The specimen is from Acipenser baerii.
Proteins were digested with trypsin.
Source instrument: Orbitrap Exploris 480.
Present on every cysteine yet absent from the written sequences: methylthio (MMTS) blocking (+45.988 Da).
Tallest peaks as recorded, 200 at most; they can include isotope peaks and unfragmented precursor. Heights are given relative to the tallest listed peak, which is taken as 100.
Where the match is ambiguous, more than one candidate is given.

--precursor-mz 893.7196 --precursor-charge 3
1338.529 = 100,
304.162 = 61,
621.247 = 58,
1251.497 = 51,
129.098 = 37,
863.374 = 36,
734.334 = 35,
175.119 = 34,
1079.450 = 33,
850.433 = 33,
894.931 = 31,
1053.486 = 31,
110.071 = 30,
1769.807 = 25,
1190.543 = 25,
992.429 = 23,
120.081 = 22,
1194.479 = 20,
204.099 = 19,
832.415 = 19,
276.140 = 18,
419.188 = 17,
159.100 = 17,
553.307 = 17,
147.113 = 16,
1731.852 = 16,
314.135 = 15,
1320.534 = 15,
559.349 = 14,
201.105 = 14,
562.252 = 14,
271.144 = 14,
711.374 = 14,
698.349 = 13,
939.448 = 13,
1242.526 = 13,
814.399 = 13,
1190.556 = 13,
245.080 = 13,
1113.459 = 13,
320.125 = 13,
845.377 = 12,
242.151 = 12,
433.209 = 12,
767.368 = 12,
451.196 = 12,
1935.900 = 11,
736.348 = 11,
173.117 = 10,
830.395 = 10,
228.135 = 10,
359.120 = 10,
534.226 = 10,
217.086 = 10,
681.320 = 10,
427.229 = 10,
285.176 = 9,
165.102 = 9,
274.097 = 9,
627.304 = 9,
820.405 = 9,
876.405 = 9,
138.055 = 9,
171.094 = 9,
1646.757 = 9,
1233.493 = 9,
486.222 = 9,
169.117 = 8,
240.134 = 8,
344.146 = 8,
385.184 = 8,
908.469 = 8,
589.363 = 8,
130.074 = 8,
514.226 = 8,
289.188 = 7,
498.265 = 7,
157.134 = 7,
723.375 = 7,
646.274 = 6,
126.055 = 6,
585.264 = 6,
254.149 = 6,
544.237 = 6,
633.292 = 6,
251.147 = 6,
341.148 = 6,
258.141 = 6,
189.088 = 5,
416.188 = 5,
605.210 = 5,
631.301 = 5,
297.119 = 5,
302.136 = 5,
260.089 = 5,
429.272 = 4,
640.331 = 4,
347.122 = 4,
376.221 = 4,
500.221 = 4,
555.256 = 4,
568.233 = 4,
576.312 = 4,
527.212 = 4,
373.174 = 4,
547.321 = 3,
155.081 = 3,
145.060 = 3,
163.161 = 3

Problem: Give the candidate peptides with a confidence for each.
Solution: INQAAEASVDENVSGDSEEISDDER
P(correct): 99%

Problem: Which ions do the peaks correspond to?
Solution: 175.119 -> y1; 304.162 -> y2; 419.188 -> y3; 621.247 -> y5; 734.334 -> y6; 863.374 -> y7; 992.429 -> y8; 1079.450 -> y9; 1194.479 -> y10; 1251.497 -> y11; 1338.529 -> y12; 228.135 -> b2; 427.229 -> b4; 498.265 -> b5; 627.304 -> b6; 698.349 -> b7; 1233.493 -> y11-H2O; 1320.534 -> y12-H2O; 681.320 -> b7-NH3; 767.368 -> b8-H2O; 145.060 -> internal SG; 260.089 -> internal SGD; 302.136 -> internal SVD; 344.146 -> internal VDE; 347.122 -> internal SGDS; 359.120 -> internal DEN; 373.174 -> internal ASVD; 385.184 -> internal NQAA

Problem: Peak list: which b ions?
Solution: b2, b4, b5, b6 and b7.

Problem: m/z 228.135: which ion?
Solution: At m/z 228.135 the ion is b2, which denotes the first 2 residues (IN), charge 1+.

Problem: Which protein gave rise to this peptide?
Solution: Uncharacterized protein (EOD39_14006, A0A662YM29, Acipenser ruthenus), residues 92 to 116.

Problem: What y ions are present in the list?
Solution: y1, y2, y3, y5, y6, y7, y8, y9, y10, y11 and y12.